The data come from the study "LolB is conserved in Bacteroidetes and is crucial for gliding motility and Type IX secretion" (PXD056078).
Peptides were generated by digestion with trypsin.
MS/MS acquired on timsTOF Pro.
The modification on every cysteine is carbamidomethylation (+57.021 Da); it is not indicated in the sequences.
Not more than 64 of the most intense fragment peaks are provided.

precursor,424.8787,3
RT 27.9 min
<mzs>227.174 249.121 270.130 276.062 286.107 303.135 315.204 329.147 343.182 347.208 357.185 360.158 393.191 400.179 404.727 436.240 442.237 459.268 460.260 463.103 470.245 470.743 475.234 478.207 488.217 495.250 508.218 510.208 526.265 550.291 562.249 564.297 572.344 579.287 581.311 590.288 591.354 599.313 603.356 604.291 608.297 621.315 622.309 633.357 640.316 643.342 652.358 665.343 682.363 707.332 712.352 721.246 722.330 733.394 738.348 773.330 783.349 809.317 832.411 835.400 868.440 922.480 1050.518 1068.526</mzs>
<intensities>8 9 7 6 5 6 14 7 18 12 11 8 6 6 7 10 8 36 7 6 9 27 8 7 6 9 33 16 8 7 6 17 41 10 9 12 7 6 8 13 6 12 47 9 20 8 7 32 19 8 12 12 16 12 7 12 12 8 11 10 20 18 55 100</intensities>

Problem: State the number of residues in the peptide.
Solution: The peptide is 10 residues long.

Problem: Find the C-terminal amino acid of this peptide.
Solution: The residue is arginine (R).

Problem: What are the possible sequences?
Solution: GFEAWTSYRR
Certainty: 98%

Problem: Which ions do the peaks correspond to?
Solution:
470.245 → y7(2+)
488.217 → internal EAWT
564.297 → y4-NH3
581.311 → y4
608.297 → y9(2+)
665.343 → y5-NH3
682.363 → y5
868.440 → y6
1050.518 → y8-H2O
1068.526 → y8

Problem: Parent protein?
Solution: Starch-binding associating with outer membrane (SAMN05444388_103394, A0A1M5LA70), residues 421 to 430.

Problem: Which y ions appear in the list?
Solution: y4, y5, y6, y7, y8 and y9.

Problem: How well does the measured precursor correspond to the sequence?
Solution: The theoretical m/z is 424.8755, which gives an error of +7.5 ppm.

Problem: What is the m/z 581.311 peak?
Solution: The annotation at m/z 581.311 is y4, which stands for the last 4 residues (SYRR), charge 1+.